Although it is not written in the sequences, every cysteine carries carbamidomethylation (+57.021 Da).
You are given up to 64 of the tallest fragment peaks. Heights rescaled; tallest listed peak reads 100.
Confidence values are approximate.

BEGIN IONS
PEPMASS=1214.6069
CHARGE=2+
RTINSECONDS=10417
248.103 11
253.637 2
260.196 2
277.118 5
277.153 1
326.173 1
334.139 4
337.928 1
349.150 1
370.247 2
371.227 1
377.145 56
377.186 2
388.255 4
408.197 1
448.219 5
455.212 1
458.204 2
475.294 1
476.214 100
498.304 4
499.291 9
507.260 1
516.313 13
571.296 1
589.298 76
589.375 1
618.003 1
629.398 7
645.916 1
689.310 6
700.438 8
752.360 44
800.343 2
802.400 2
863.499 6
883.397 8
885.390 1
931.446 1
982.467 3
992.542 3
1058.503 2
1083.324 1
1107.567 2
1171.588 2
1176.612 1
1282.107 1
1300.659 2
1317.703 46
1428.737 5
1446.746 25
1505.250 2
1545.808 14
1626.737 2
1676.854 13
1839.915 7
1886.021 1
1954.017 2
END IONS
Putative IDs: {"(carb)-GFEVLYMVEPIDEYAIQQLK": 0.90}
PTMs: carbamylation on the N-terminus
Error: -1.6 ppm
Explained intensity: 93%
Backbone bonds with an ion: 16 of 19
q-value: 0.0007
Observed mass: 2427.199 Da
Annotated peaks: 248.103 -> b2, 260.196 -> y2, 277.118 -> internal FE, 277.153 -> internal LY, 326.173 -> internal VEP, 349.150 -> a3, 370.247 -> y3-18, 371.227 -> y3-17, 377.145 -> b3, 388.255 -> y3, 408.197 -> internal LYM, 448.219 -> a4, 455.212 -> internal EPID, 458.204 -> b4-18, 476.214 -> b4, 498.304 -> y4-18, 499.291 -> y4-17, 507.260 -> internal VLYM, 516.313 -> y4, 589.298 -> b5, 629.398 -> y5, 689.310 -> internal PIDEYA, 700.438 -> y6, 752.360 -> b6, 863.499 -> y7, 883.397 -> b7, 982.467 -> b8, 992.542 -> y8, 1107.567 -> y9, 1317.703 -> y11, 1428.737 -> y12-18, 1446.746 -> y12, 1545.808 -> y13, 1676.854 -> y14, 1839.915 -> y15

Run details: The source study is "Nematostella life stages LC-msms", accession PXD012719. Sample from Nematostella vectensis. The peptides result from digestion with trypsin. Fragment spectra were generated by HCD and measured on Q Exactive.